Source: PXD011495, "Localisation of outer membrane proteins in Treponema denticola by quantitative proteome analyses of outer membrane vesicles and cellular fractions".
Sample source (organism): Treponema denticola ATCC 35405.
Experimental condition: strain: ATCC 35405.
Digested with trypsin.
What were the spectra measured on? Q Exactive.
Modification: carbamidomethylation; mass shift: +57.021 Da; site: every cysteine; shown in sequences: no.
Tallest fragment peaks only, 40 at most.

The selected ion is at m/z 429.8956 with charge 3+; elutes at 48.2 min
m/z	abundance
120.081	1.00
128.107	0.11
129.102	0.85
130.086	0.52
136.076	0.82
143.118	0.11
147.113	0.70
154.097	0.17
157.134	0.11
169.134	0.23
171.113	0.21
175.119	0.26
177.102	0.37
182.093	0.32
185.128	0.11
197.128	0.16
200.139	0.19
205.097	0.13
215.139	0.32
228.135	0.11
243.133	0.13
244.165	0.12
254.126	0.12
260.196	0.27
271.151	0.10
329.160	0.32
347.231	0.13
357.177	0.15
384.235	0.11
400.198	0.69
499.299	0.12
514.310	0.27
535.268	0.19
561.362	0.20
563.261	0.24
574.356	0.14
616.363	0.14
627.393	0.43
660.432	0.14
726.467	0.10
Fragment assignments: 147.113 is y1 +K, 260.196 is y2 +L, 244.165 is y5++ +GVA, 574.356 is y6 +S, 171.113 is b2 +IG, 129.102 is y1-H2O, 130.086 is y1-NH3, 143.118 is a2, 228.135 is internal GVA, 120.081 is immonium F
Candidate sequences:
* IGFGSDHSGVALK, probable, 90%
Elemental formula: C57H90N16O18
Monoisotopic mass: 1286.6619 Da
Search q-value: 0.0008
Taxon: Treponema denticola
Measured neutral mass: 1286.665 Da